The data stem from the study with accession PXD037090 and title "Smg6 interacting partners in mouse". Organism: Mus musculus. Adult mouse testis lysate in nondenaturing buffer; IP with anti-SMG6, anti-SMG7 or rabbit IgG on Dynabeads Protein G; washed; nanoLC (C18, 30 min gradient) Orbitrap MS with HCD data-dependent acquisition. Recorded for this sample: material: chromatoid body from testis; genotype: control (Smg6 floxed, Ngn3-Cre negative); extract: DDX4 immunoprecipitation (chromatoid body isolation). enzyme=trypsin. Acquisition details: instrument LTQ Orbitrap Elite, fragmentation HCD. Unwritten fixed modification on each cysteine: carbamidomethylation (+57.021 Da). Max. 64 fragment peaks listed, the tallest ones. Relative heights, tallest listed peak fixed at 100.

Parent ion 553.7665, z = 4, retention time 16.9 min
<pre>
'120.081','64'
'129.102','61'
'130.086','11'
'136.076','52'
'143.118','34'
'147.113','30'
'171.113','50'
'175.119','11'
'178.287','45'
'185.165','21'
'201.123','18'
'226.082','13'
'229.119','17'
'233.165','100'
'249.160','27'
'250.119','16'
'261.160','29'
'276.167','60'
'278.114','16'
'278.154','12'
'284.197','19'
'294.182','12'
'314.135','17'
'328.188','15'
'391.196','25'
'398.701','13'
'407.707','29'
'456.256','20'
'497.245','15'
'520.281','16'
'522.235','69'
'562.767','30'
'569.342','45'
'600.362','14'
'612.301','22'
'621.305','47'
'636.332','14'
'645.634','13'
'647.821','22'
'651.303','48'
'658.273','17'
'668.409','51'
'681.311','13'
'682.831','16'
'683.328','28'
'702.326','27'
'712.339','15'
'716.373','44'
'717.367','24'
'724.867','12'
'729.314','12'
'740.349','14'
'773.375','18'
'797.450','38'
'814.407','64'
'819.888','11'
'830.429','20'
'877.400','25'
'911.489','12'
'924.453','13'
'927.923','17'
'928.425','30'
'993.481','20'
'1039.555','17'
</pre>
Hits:
- LFPTDSQEAVMYKGEHTMK (99%)
Mods: none
Precursor mass error: +1.3 ppm
Bonds covered: 13 of 18
Observed mass: 2211.037 Da
Fragment annotation: 233.165 [a(2)] | 120.081 [immonium F] | 129.102 [y(1)-H2O] | 136.076 [immonium Y] | 651.303 [y(17)(3+)] | 928.425 [y(16)(2+)+i] | 147.113 [y(1)] | 562.767 [y(9)(2+)] | 261.160 [b(2)] | 702.326 [y(6)] | 877.400 [y(15)(2+)] | 647.821 [y(11)(2+)] | 612.301 [y(10)(2+)] | 993.481 [y(8)] | 830.429 [y(7)] | 927.923 [y(16)(2+)] | 658.273 [int PTDSQE] | 314.135 [int PTD] | 250.119 [y(4)-NH3(2+)] | 712.339 [y(12)(2+)] | 497.245 [y(8)(2+)] | 645.634 [b(17)(3+)] | 278.154 [y(2)] | 130.086 [y(1)-NH3] | 819.888 [y(14)(2+)]
Probably co-isolated: IRADIVENQVMDTR (3+, m/z 553.95): 175.119 [y(1)] | 276.167 [y(2)] | 391.196 [y(3)] | 456.256 [b(4)] | 522.235 [y(4)] | 569.342 [b(5)] | 621.305 [y(5)] | 668.409 [b(6)] | 797.450 [b(7)] | 1039.555 [b(9)]